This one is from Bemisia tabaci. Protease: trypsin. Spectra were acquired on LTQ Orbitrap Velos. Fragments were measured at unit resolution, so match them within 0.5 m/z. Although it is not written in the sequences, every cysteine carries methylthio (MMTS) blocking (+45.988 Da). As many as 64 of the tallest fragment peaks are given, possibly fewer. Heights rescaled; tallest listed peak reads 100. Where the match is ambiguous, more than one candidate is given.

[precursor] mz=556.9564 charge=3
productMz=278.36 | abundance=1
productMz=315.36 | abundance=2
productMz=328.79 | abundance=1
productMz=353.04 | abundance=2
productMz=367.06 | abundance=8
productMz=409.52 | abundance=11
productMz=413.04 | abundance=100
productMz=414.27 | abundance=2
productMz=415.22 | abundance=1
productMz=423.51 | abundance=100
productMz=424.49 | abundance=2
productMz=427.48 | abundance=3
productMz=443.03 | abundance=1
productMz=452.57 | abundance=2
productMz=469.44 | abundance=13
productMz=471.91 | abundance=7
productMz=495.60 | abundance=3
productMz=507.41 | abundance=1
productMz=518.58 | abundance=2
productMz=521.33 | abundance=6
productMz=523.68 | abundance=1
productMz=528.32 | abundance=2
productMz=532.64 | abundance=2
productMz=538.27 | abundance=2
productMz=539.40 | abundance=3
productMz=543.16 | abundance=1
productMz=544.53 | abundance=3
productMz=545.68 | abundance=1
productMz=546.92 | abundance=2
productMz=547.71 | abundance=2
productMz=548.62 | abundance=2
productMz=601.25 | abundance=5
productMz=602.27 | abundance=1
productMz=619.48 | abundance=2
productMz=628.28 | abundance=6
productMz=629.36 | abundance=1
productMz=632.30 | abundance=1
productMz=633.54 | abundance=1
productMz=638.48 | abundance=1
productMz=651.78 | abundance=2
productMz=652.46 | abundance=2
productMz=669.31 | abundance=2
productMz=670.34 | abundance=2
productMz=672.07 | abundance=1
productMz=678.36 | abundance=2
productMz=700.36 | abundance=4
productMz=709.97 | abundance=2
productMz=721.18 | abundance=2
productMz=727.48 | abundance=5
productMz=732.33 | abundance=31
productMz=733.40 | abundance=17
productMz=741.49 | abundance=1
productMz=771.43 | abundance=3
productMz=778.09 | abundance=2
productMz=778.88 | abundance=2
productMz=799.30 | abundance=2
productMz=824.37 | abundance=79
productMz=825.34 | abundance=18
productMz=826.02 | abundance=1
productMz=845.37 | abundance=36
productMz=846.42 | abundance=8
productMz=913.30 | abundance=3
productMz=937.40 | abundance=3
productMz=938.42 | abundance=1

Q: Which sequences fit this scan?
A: ARPEFMLPVNFYGK (prob. 99%)

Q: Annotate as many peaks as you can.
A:
- 367.06: y3
- 413.04: y7 2+
- 423.51: b7 2+
- 469.44: y8 2+
- 471.91: b8 2+
- 521.33: b9 2+
- 601.25: b5
- 602.27: b5 13C
- 628.28: y5
- 629.36: y5 13C
- 732.33: b6
- 824.37: y7
- 825.34: y7 13C
- 845.37: b7
- 846.42: b7 13C
- 937.40: y8
- 938.42: y8 13C

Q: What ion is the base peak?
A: The m/z 413.04 peak is y7 2+, meaning the last 7 residues (PVNFYGK), charge 2+.